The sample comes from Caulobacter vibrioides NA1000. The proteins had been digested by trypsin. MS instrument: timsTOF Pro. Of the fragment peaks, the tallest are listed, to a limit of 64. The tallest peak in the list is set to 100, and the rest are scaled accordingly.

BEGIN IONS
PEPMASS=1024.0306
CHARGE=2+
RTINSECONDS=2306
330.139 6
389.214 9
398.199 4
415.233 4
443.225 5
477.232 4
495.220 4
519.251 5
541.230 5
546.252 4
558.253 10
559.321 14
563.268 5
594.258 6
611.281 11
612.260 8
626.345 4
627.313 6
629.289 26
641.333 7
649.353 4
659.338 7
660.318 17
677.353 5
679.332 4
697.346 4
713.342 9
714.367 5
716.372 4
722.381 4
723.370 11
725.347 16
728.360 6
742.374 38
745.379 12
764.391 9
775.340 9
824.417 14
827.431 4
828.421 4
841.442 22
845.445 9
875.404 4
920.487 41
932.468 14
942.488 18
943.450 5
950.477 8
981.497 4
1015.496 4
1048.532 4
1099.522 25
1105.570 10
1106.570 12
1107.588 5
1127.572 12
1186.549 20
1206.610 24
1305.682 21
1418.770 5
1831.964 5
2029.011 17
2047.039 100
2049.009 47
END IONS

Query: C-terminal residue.
The residue is arginine (R).

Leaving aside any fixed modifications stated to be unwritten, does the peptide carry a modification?
No, nothing to report.

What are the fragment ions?
389.214 → y(3) +DVR
559.321 → y(5) +GI
722.381 → y(6) +Y
920.487 → y(8) +PT
1048.532 → y(9) +Q
1105.570 → y(10) +G
1206.610 → y(11) +T
1305.682 → y(12) +V
1418.770 → y(13) +I
1831.964 → y(17)
330.139 → b(3) +SQN
443.225 → b(4) +L
558.253 → b(5) +D
629.289 → b(6) +A
742.374 → b(7) +I
841.442 → b(8) +V
942.488 → b(9) +T
1127.572 → b(11) +GQ
541.230 → b(5)-NH3
611.281 → b(6)-H2O
612.260 → b(6)-NH3
725.347 → b(7)-NH3
824.417 → b(8)-NH3
981.497 → b(10)-H2O
415.233 → a(4)
2047.039 → precursor
1106.570 → y(10) iso1

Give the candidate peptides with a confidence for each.
SQNLDAIVTGQPTYGIDVR
How sure: 0.99
Looks chimeric with: FVTESLSVSPQVDPADMAR [z=2] - b(4) 477.232, y(6) 660.318, b(6) 677.353, y(7) 775.340, y(10) 1099.522, y(11) 1186.549